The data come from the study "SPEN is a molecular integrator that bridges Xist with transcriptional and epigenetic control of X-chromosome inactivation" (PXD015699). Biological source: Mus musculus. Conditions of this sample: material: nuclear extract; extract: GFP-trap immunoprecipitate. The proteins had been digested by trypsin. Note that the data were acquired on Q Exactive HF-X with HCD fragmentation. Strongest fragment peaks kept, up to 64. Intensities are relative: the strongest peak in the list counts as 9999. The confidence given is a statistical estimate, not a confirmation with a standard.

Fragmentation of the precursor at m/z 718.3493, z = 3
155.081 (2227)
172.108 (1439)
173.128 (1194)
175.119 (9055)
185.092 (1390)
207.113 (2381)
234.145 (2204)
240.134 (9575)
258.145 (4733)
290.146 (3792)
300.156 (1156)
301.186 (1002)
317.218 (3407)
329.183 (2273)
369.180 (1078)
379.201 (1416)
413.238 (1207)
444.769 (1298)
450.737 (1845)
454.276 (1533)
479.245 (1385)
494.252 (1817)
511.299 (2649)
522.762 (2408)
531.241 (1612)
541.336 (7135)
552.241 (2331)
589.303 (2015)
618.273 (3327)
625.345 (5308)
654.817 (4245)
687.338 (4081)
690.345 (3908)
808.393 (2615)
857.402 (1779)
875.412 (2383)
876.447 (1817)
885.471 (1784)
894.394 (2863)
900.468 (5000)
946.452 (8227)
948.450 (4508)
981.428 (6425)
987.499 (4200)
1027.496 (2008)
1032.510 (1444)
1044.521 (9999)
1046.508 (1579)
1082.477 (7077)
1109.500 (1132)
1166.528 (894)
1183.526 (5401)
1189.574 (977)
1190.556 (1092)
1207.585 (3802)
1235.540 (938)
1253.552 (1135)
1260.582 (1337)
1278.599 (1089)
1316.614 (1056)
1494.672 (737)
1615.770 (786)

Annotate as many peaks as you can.
240.134 -> b3-H2O, 258.145 -> b3, 301.186 -> a4, 317.218 -> y3, 329.183 -> b4, 450.737 -> y8 2+, 454.276 -> y4, 494.252 -> y9 2+, 511.299 -> y5, 522.762 -> y10 2+, 531.241 -> b6, 618.273 -> b13-H2O 2+, 625.345 -> y6, 690.345 -> y13 2+, 857.402 -> b9-H2O, 875.412 -> b9, 900.468 -> y8, 946.452 -> b10, 948.450 -> y18 2+, 987.499 -> y9, 1027.496 -> y10-NH3, 1044.521 -> y10, 1109.500 -> b11, 1166.528 -> b12, 1189.574 -> y11-H2O, 1190.556 -> y11-NH3, 1207.585 -> y11, 1235.540 -> b13-H2O, 1253.552 -> b13, 1278.599 -> y12, 1494.672 -> y14

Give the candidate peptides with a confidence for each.
* GSLASDKDTAYGSFQNGHGIK, probability 99%

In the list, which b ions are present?
b3, b4, b6, b9, b10, b11, b12 and b13.

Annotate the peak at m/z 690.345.
The peak at m/z 690.345 is assigned to y13 2+, which represents the last 13 residues (TAYGSFQNGHGIK), charge 2+.

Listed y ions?
y3, y4, y5, y6, y8, y9, y10, y11, y12, y13, y14 and y18.